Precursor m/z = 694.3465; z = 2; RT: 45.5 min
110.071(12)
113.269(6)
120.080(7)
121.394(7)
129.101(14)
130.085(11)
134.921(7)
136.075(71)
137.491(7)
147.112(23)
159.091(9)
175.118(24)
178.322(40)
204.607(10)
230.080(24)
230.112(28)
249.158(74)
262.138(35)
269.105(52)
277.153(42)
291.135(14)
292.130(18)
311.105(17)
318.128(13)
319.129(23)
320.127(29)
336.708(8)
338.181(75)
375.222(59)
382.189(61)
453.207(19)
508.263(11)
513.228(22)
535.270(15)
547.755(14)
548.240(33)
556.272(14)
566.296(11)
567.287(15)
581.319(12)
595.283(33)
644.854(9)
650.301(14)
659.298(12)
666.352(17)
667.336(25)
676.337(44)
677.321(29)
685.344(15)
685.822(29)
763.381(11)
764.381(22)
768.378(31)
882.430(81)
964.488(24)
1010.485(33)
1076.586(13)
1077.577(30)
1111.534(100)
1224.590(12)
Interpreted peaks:
* 136.075 = imm. Y
* 175.118 = y1
* 230.112 = int TQ
* 249.158 = a2
* 277.153 = b2
* 338.181 = y2
* 453.207 = y3
* 547.755 = y9-NH3 2+
* 556.272 = y9 2+
* 566.296 = y4
* 667.336 = y5
* 685.344 = precursor-H2O 2+
* 685.822 = precursor-NH3 2+
* 768.378 = y6
* 882.430 = y7
* 1010.485 = y8
* 1111.534 = y9
Possible identities:
- YLTQNTTLDYR, probability 99%
Mods: none
Chemical formula: C61H94N16O21
Precursor error: +0.4 ppm
Observed mass: 1386.678 Da
Stretches of unproven order: Y1-L2

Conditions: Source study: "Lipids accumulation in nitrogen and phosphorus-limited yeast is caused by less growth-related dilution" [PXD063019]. Species in the dataset: Yarrowia lipolytica and Rhodotorula toruloides. Conditions of this sample: strain: IFO0880; material: cells; method: label-free data-dependent acquisition, Orbitrap Fusion Lumos. The proteins were cleaved with trypsin. Fragmentation type: HCD.